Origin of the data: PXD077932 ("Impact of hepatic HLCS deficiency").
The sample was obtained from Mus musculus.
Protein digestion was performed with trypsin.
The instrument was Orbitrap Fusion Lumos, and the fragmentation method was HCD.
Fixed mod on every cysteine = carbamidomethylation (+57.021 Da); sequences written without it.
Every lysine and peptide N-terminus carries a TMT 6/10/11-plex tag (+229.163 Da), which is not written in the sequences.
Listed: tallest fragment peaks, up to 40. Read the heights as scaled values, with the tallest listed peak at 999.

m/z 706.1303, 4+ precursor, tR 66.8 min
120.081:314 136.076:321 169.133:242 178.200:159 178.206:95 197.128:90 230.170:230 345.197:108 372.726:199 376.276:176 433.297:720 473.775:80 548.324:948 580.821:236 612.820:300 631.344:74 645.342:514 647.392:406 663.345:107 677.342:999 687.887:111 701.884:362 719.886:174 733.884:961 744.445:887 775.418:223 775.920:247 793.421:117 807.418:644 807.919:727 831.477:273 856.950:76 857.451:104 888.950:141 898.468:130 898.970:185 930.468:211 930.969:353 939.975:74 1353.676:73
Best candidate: DKPM(ox)YDEIFYTLSPVDGK (prob. 0.99)
Mods: oxidation on M4
Theoretical neutral mass: 2820.4864 Da
Error: +2.0 ppm
Cleavages seen: 14 of 17
Protein match: EH domain-containing protein 3 (Ehd3, Q9QXY6)
Taxon: Mus musculus
Neutral mass: 2820.492 Da
Stretches of unproven order: K2-M4, T11-L12
Explained peaks: 120.081 imm F; 136.076 imm Y; 169.133 internal PV-CO; 197.128 internal PV; 230.170 tag ion; 345.197 b1; 372.726 y5^2; 376.276 y1; 433.297 y2; 473.775 b4^2; 548.324 y3; 612.820 b6^2; 647.392 y4; 677.342 b7^2; 733.884 b8^2; 744.445 y5; 807.418 b9^2; 807.919 b9^2 M+1; 831.477 y6; 856.950 y13^2; 857.451 y13^2 M+1; 888.950 b10^2; 930.468 b11-H2O^2; 930.969 b11-H2O^2 M+1; 1353.676 b7